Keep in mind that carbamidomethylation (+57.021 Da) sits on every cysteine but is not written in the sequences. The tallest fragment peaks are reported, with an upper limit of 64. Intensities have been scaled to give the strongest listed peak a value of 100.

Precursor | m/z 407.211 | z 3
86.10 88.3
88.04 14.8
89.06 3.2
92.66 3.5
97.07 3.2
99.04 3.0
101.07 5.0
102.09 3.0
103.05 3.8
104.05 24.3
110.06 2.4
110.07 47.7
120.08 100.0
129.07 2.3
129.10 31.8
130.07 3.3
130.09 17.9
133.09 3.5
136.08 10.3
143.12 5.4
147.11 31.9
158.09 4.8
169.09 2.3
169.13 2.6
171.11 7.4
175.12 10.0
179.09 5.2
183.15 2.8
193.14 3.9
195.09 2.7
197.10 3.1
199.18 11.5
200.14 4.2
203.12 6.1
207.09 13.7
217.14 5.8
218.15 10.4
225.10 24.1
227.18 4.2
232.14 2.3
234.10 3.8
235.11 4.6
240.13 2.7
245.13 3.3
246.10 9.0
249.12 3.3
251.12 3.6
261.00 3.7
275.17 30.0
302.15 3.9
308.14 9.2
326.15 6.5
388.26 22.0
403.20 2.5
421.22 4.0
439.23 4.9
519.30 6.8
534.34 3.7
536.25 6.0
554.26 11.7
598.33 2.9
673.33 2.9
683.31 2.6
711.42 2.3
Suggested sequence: HSTLDFMLGAK - 99%
Molecular formula: C54H86N14O16S
Calculated monoisotopic mass: 1218.6067 Da
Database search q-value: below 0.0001
From protein: Spermine synthase (SMS, P52788)
Protein positions: 6-16
Species: Homo sapiens
Order not shown by the fragments: H1-S2
Fragment matches:
y1: 147.11
y2: 218.15
y3: 275.17
y4: 388.26
y5: 519.30
b2: 225.10
b3: 326.15
b4: 439.23
b5: 554.26
y1-H2O: 129.10
y1-NH3: 130.09
y2-H2O: 200.14
b2-H2O: 207.09
b3-H2O: 308.14
b4-H2O: 421.22
b5-H2O: 536.25
b6-H2O: 683.31
a2: 197.10
GA-CO internal: 101.07
GA internal: 129.07
LG-CO internal: 143.12
LG internal: 171.11
ML-CO internal: 217.14
ML internal: 245.13
MLG internal: 302.15
L/I immonium: 86.10
D immonium: 88.04
M immonium: 104.05
H immonium: 110.07
F immonium: 120.08

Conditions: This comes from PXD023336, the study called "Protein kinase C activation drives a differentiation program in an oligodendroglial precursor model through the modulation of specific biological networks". The sample was sourced from Homo sapiens. Sample conditions: strain: MO3.13 oligodendroglial cell line; material: cells; treatment: untreated control; medium: DMEM high glucose with 10% FBS. Enzymatic digestion was performed using trypsin. Instrument used: Q Exactive. Fragmentation used: HCD.